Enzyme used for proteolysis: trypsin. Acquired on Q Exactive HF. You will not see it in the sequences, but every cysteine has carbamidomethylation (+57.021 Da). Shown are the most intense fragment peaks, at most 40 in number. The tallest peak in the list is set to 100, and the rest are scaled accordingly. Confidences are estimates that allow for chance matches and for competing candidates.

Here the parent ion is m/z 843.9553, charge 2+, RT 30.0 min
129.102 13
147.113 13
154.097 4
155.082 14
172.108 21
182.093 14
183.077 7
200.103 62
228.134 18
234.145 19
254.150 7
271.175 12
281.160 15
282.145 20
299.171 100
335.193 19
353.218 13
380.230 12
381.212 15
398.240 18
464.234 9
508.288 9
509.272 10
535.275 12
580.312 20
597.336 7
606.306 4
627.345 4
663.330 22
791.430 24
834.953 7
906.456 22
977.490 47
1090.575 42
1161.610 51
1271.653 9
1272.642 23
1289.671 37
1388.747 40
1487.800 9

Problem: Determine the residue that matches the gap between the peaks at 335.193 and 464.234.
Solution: The gap is 129.041, which matches glutamate (E), residue mass 129.043.

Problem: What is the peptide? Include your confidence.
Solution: QAVVQALADKGAAETSK (confidence 99%)

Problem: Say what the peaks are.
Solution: 147.113 -> y1 +K | 234.145 -> y2 +S | 335.193 -> y3 +T | 464.234 -> y4 +E | 535.275 -> y5 +A | 606.306 -> y6 +A | 663.330 -> y7 +G | 791.430 -> y8 +K | 906.456 -> y9 +D | 977.490 -> y10 +A | 1090.575 -> y11 +L | 1161.610 -> y12 +A | 1289.671 -> y13 +Q | 1388.747 -> y14 +V | 1487.800 -> y15 +V | 200.103 -> b2 +QA | 299.171 -> b3 +V | 398.240 -> b4 +V | 597.336 -> b6 +QA | 129.102 -> y1-H2O | 1271.653 -> y13-H2O | 1272.642 -> y13-NH3 | 182.093 -> b2-H2O | 183.077 -> b2-NH3 | 281.160 -> b3-H2O | 282.145 -> b3-NH3 | 380.230 -> b4-H2O | 381.212 -> b4-NH3 | 508.288 -> b5-H2O | 509.272 -> b5-NH3 | 580.312 -> b6-NH3 | 172.108 -> a2 | 271.175 -> a3 | 834.953 -> p-H2O++ | 228.134 -> int. VQ

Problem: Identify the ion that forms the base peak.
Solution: Assignment for m/z 299.171: b3, i.e. the first 3 residues (QAV), charge 1+.

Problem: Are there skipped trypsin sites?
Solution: Yes, 1: after K10.